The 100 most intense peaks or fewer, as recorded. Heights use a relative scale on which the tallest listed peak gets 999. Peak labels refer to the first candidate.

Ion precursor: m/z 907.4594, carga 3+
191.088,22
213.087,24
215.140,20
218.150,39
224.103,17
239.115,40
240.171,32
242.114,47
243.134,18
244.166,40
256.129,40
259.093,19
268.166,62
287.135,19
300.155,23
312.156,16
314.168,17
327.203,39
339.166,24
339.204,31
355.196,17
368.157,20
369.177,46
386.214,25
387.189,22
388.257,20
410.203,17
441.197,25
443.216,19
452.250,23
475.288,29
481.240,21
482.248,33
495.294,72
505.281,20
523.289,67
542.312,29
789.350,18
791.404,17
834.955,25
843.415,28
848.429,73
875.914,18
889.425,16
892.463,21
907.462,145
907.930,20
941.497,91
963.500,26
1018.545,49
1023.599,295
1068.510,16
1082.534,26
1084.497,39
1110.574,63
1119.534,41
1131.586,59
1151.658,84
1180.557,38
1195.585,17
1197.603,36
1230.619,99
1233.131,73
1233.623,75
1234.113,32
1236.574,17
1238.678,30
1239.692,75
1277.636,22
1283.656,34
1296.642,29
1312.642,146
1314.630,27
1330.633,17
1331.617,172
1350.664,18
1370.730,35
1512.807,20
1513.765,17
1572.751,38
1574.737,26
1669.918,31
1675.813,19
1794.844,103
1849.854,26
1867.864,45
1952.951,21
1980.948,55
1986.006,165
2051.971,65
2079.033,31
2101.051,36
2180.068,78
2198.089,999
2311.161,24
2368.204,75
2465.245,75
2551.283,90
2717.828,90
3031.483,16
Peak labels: y2+ 218.150, y4+ 388.257, y5+ 475.288, y9+ 791.404, y10+ 848.429, y12+ 1018.545, y16+ 1512.807, y17++ 834.955, y18++ 892.463, y20+ 1986.006, y21+ 2101.051, y22+ 2198.089, y23+ 2311.161, y24+ 2368.204, y25+ 2465.245, y25++ 1233.131, b3+ 256.129, b5+ 410.203, b6+ 523.289, b25++ 1195.585, y22-H2O+ 2180.068, b6-H2O+ 505.281, b15-NH3+ 1572.751, b16-NH3++ 843.415, a6+ 495.294, parent+++ 907.462, internal-SPG-H2O 224.103, internal-SPG 242.114, internal-PGI 268.166, internal-PSPG 339.166, internal-SPGI 355.196, internal-PSPGI 452.250, y25++ isotope 1233.623
Peptide: APSPGIPDAMDRPHFIGIGGAGMSGIAK - 0.99
Calculated monoisotopic mass: 2719.3574 Da | Mass error: -0.4 ppm | Bond coverage: 16 of 27 | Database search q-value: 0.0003 | Precursor neutral mass: 2719.356 Da | Residues the ladder does not order: A1-S3, A9-M10, P13-I16, G17-I18, G20-M23, A27-K28

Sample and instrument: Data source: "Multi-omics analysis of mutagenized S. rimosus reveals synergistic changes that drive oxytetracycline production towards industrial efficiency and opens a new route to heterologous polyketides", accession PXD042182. Source species: Streptomyces rimosus subsp. rimosus. Sample details: material: cells. The sample was digested using trypsin. Data acquired on Q Exactive HF. The peak lists were processed by MaxQuant, which moves fragments of known charge to their 1+ m/z.